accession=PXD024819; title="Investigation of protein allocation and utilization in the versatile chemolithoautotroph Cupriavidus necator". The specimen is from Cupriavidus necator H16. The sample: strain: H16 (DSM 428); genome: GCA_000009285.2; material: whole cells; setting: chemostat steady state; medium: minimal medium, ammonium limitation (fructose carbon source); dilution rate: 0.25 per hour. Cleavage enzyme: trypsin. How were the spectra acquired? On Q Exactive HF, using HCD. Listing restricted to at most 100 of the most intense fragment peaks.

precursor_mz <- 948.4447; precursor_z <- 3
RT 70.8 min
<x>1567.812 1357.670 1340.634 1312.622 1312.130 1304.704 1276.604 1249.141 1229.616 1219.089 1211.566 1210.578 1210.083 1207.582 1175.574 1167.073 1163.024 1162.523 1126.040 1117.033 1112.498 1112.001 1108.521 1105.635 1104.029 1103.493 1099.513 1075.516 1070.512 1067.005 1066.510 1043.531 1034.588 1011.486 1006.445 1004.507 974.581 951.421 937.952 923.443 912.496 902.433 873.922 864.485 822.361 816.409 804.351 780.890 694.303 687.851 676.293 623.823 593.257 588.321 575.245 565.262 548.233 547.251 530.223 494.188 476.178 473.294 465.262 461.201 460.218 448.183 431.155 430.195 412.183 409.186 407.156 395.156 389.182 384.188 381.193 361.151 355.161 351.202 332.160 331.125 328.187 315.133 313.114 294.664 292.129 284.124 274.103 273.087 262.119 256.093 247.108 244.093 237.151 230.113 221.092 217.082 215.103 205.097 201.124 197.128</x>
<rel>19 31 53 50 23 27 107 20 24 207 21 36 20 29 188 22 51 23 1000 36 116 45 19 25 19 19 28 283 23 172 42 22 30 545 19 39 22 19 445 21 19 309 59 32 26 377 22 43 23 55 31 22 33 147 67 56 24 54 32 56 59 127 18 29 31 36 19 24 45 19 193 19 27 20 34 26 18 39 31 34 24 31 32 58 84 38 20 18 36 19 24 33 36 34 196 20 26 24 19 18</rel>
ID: YGADSVTQFAGDAWGAWMLLDDAARR (confidence 0.99)
Mods: none
Formula: C126H183N35O39S
Calculated monoisotopic mass: 2842.3133 Da
Matched intensity: 79%
Backbone bonds with an ion: 18 of 25
Protein match: ABC transporter substrate-binding protein (H16_A3003, Q0K7E2)
Organism: Cupriavidus necator
Measured neutral mass: 2842.312 Da
Residues the ladder does not order: G15-A16, W17-M18, L19-D21, A23-R26
Fragment annotation: VT internal (201.124), b2 (221.092), TQ internal (230.113), y4^2 (237.151), GAD internal (244.093), ADS-H2O internal (256.093), ADS internal (274.103), b3 (292.129), y5^2 (294.664), GADS internal (331.125), b4 (407.156), y8^2 (465.262), y4 (473.294), b5-H2O (476.178), b5 (494.188), a6 (565.262), b6-H2O (575.245), y5 (588.321), b6 (593.257), y10^2 (623.823), b7-H2O (676.293), y12^2 (687.851), b7 (694.303), y13^2 (780.890), b8-H2O (804.351), y14^2 (816.409), b8 (822.361), y15^2 (873.922), y16^2 (902.433), y8-NH3 (912.496), y17^2 (937.952), b9-H2O (951.421), y18^2 (1011.486), y9-NH3 (1043.531), y19-H2O^2 (1066.510), y19-NH3^2 (1067.005), y19^2 (1075.516), y20-H2O^2 (1117.033), y20^2 (1126.040), y21^2 (1175.574), y22-H2O^2 (1210.083), y22-NH3^2 (1210.578), y22^2 (1219.089), y10-NH3 (1229.616), y23^2 (1276.604), y24^2 (1312.130), y24^2 isotope (1312.622), y25^2 (1340.634), y12-NH3 (1357.670)